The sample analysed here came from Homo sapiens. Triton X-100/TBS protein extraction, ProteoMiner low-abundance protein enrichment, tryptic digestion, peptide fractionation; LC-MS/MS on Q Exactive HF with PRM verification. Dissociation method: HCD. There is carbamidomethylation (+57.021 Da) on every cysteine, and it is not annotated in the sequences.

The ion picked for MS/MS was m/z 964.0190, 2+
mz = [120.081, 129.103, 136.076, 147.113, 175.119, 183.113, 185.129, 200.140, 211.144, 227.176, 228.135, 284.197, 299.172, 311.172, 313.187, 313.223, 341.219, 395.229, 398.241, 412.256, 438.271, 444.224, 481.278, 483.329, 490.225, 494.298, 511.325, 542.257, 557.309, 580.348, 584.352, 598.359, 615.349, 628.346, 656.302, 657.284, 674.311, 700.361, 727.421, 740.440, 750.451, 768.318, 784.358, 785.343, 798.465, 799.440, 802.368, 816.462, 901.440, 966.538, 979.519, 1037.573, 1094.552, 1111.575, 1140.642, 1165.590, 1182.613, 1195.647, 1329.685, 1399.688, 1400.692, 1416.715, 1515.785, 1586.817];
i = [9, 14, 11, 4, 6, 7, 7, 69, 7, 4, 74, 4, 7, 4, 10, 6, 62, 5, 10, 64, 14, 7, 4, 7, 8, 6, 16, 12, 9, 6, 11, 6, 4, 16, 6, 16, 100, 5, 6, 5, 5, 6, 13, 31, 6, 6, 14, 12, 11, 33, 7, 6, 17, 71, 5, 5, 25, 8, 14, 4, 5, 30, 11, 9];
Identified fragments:
* 120.081 = imm F
* 185.129 = LA internal
* 200.140 = a2
* 211.144 = PL internal
* 227.176 = IL internal
* 228.135 = b2
* 284.197 = LAV internal
* 313.187 = PSK internal
* 313.223 = a3
* 341.219 = b3
* 395.229 = b4-NH3
* 412.256 = b4
* 438.271 = PLVQ internal
* 483.329 = a5
* 490.225 = y4
* 494.298 = b5-NH3
* 511.325 = b5
* 542.257 = PSKND internal
* 580.348 = b6-H2O
* 598.359 = b6
* 656.302 = y6-H2O
* 657.284 = y6-NH3
* 674.311 = y6
* 727.421 = b7-H2O
* 784.358 = y7-H2O
* 785.343 = y7-NH3
* 799.440 = b8-NH3
* 802.368 = y7
* 816.462 = b8
* 901.440 = y8
* 1094.552 = y10-NH3
* 1111.575 = y10
* 1165.590 = y11-NH3
* 1182.613 = y11
* 1329.685 = y12
* 1399.688 = y13-NH3
* 1400.692 = y13-NH3 iso1
* 1416.715 = y13
* 1515.785 = y14
* 1586.817 = y15
Candidate: NILAVSFAPLVQPSKNDN
Confidence: 0.99
Mods: none
Molecular formula: C86H139N23O27
Precursor error: +1.2 ppm
Explained intensity: 80%
Protein match: Protein-L-isoaspartate O-methyltransferase domain-containing protein 1 (PCMTD1, Q96MG8)
Residues: 210-227
Precursor neutral mass: 1926.023 Da